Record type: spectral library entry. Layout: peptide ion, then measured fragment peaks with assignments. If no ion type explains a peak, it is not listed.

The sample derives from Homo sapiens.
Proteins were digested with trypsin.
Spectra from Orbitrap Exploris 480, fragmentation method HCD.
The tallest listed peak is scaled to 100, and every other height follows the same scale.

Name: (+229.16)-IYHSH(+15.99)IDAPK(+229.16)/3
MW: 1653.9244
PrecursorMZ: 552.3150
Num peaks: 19
110.071 100 H immonium
136.076 13 Y immonium
230.170 80 tag ion
237.169 10 y2 2+
315.259 7 a1
322.192 15 b3 2+
343.254 27 b1
365.710 11 b4 2+
376.275 56 y1
442.235 72 b5 2+
454.260 9 y6-H2O 2+
473.328 85 y2
489.774 12 b6-H2O 2+
506.318 55 b2
544.369 20 y3
556.289 33 b7 2+
615.385 10 a3
643.379 28 b3
659.391 18 y4
Match probability: 0.90

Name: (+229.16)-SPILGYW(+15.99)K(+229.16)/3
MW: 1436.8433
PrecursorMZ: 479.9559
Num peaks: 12
136.076 100 Y immonium
230.170 55 tag ion
317.203 26 b1
376.276 81 y1
499.348 34 a3
527.341 59 b3
560.339 31 y2-H2O
578.349 20 y2
640.427 17 b4
697.448 24 b5
741.423 10 y3
798.441 10 y4
Match probability: 0.90